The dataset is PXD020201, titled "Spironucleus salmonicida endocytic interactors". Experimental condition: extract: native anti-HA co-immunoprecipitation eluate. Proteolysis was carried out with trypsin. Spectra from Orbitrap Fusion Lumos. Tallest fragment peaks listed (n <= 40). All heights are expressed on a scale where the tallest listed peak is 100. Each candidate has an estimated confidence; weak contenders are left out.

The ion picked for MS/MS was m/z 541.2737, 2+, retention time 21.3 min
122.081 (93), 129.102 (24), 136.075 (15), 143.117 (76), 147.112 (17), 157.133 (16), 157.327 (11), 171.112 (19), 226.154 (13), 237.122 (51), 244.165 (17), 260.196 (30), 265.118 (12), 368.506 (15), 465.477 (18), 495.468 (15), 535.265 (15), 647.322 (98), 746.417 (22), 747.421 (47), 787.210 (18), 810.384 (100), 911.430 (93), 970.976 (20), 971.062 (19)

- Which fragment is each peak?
  147.112 y_1+; 260.196 y_2+; 647.322 y_5+; 810.384 y_6+; 911.430 y_7+; 171.112 b_2+; 129.102 y_1-H2O+; 143.117 a_2+; 244.165 a_3+; 237.122 TY-CO internal; 265.118 TY internal; 136.075 Imm-Y

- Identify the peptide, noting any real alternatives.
  GLTYEEEIK
Match confidence: 99%

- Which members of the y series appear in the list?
  y1, y2, y5, y6 and y7.

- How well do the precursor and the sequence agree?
  The calculated m/z is 541.2742, so the error is -1.0 ppm.

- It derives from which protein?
  ABC transporter family protein (SS50377_15469, V6LIQ0), residues 654 to 662.

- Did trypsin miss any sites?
  No site was missed.